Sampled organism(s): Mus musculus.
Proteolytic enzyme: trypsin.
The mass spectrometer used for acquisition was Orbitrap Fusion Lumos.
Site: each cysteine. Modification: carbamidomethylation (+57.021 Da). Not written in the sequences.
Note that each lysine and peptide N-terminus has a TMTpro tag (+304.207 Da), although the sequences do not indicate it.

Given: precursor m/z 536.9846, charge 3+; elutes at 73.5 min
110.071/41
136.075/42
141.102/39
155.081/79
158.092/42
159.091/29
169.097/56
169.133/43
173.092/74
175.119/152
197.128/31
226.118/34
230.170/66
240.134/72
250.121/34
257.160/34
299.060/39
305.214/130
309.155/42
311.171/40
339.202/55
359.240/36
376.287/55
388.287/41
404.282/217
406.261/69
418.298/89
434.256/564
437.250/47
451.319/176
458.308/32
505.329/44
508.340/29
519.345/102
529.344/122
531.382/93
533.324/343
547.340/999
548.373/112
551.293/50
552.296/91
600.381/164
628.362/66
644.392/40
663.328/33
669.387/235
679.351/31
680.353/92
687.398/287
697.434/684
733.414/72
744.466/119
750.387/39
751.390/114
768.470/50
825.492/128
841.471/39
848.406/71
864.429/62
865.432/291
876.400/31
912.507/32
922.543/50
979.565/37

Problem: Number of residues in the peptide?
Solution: Residues: 14.

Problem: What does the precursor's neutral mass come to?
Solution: 1607.932 Da, obtained as 3 × (m/z − 1.00728).

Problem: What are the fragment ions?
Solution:
mz,ion
175.12,y1
359.24,y3
458.31,y4
529.34,y5
600.38,y6
697.43,y7
768.47,y8
825.49,y9
922.54,y10
979.57,y11
404.28,b1
533.32,b2
687.40,b4
841.47,b6
912.51,b7
158.09,y1-NH3
669.39,b4-H2O
376.29,a1
505.33,a2
226.12,internal PGA
240.13,internal APA
309.16,internal PGPG
311.17,internal APAA
339.20,internal PAAV
305.21,tag ion

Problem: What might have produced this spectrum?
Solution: VEPGPGAPAAVLAR (almost certain, 99%)
Probable co-eluting peptide: ELPVNAQNYVR, charge 3, m/z 536.30; its peaks: y3 437.25, b2 547.34, y4 551.29, b3 644.39, y5 679.35, y6 750.39, y7 864.43